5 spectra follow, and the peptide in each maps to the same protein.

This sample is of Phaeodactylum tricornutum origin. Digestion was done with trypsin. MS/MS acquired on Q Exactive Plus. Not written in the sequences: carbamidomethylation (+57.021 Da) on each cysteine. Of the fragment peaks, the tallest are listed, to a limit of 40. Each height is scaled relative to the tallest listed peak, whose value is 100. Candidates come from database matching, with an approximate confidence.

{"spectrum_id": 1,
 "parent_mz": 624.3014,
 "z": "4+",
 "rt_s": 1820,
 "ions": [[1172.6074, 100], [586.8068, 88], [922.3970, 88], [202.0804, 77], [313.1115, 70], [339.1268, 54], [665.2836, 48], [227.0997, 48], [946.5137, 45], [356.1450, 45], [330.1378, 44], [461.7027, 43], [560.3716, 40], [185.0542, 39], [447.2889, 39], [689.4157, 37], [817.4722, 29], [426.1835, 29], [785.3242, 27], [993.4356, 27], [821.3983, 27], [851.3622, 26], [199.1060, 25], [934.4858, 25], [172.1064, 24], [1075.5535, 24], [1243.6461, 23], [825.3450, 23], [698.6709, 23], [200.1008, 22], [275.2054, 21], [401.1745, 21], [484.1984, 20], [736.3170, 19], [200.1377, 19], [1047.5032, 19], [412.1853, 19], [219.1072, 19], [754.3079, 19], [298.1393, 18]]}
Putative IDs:
#1 SNQAPAETHEWAPEEQELTAKK (99%)
Fragment assignments:
275.21  y2
447.29  y4
560.37  y5
689.42  y6
817.47  y7
946.51  y8
1075.55  y9
1172.61  y10
586.81  y10 2+
1243.65  y11
1047.50  y18 2+
698.67  y18 3+
202.08  b2
330.14  b3
401.17  b4
185.05  b2-NH3
313.11  b3-NH3
172.11  int. QA-CO
199.11  int. PE-CO
200.10  int. QA
200.14  int. AK
227.10  int. PE
298.14  int. PAE
356.15  int. PEE
484.20  int. PEEQ
665.28  int. PAETHE

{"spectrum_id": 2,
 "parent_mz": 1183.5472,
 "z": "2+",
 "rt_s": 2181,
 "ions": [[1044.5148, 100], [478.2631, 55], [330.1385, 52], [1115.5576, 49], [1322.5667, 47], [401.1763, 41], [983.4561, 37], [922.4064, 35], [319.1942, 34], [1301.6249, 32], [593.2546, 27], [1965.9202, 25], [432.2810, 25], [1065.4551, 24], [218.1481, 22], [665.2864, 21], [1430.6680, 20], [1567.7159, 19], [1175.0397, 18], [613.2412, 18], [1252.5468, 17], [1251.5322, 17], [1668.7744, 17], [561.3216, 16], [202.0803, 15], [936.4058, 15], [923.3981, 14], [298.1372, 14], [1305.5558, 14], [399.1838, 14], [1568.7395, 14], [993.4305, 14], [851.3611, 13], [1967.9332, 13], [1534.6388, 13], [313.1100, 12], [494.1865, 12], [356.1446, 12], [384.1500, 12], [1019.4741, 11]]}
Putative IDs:
#1 SNQAPAETHEWAPEEQELTAK (99%)
Fragment assignments:
218.15  y2
319.19  y3
432.28  y4
561.32  y5
1044.51  y9
1115.56  y10
1301.62  y11
1430.67  y12
1567.72  y13
1668.77  y14
1965.92  y17
983.46  y17 2+
202.08  b2
330.14  b3
401.18  b4
936.41  b9
1065.46  b10
1251.53  b11
1322.57  b12
313.11  b3-NH3
384.15  b4-NH3
1305.56  b12-NH3
1175.04  prec-NH3 2+
298.14  int. PAE
356.14  int. PEE
399.18  int. PAET
613.24  int. PEEQE
665.29  int. PAETHE

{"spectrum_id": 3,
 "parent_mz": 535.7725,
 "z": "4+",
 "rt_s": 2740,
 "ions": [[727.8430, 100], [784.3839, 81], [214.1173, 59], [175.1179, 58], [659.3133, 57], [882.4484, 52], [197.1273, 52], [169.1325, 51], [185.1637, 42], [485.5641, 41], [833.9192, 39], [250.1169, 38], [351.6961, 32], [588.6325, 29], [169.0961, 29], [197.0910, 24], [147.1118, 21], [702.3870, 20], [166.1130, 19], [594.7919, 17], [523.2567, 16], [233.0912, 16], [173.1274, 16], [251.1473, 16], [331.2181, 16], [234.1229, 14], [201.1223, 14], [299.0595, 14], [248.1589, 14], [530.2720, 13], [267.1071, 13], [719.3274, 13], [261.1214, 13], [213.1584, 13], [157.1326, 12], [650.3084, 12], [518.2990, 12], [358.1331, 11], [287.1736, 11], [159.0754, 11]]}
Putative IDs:
#1 VNYPVIHEEIEDEIERR (99%)
Fragment assignments:
175.12  y1
331.22  y2
166.11  y2 2+
287.17  y4 2+
702.39  y5
351.70  y5 2+
530.27  y8 2+
594.79  y9 2+
659.31  y10 2+
727.84  y11 2+
485.56  y11 3+
784.38  y12 2+
523.26  y12 3+
833.92  y13 2+
882.45  y14 2+
588.63  y14 3+
214.12  b2
650.31  y10-H2O 2+
719.33  y11-NH3 2+
197.09  b2-NH3
169.13  int. PV-CO
185.16  int. VI-CO
197.13  int. PV
213.16  int. VI
251.15  int. IH
261.12  int. YP
267.11  int. HE

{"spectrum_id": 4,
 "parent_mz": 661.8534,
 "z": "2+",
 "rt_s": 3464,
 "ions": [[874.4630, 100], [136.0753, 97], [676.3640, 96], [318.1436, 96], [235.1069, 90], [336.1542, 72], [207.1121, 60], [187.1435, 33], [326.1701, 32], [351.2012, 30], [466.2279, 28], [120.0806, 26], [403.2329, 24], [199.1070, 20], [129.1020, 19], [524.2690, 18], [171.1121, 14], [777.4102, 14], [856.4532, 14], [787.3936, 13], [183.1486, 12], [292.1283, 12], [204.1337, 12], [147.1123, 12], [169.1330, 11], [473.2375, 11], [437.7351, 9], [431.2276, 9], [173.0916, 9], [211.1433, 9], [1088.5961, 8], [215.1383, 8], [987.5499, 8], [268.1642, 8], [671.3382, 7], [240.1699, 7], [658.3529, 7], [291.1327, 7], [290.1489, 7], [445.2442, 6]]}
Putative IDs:
#1 YATLPTPIDFGK (99%)
Fragment assignments:
147.11  y1
204.13  y2
351.20  y3
466.23  y4
676.36  y6
777.41  y7
874.46  y8
437.74  y8 2+
987.55  y9
1088.60  y10
235.11  b2
336.15  b3
129.10  y1-H2O
658.35  y6-H2O
856.45  y8-H2O
318.14  b3-H2O
431.23  b4-H2O
207.11  a2
171.11  int. PT-CO
173.09  int. AT
183.15  int. LP-CO
187.14  int. TL-CO
199.11  int. PT
211.14  int. LP
215.14  int. TL
326.17  int. PID
473.24  int. PIDF
524.27  int. PTPID
671.34  int. PTPIDF
120.08  immonium F
136.08  immonium Y

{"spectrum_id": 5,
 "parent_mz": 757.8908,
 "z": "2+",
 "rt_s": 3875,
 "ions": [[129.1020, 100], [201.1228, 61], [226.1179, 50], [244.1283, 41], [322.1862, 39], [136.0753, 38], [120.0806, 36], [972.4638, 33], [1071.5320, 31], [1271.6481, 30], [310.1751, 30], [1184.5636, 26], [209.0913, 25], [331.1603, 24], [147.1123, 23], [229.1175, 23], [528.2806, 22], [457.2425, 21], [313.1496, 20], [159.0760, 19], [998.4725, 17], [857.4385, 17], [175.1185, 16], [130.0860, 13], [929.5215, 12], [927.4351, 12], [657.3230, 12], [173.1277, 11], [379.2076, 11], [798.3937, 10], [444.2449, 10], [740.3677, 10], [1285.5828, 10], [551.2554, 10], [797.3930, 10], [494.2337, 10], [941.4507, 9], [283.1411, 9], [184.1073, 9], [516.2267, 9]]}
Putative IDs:
#1 DKSLVDSLEAFYK (99%)
Fragment assignments:
147.11  y1
310.18  y2
457.24  y3
528.28  y4
657.32  y5
857.44  y7
972.46  y8
1071.53  y9
1271.65  y11
244.13  b2
331.16  b3
444.24  b4
129.10  y1-H2O
130.09  y1-NH3
226.12  b2-H2O
313.15  b3-H2O
173.13  int. SL-CO
201.12  int. SL
120.08  immonium F
136.08  immonium Y

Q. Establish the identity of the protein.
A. Uncharacterized protein (PHATRDRAFT_49053, B7G9C2).

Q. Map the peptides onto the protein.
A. YATLPTPIDFGK (92-103), DKSLVDSLEAFYK (110-122), SNQAPAETHEWAPEEQELTAK (123-143), SNQAPAETHEWAPEEQELTAKK (123-144), VNYPVIHEEIEDEIERR (185-201).

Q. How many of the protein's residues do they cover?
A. 64 out of 688 residues (9%).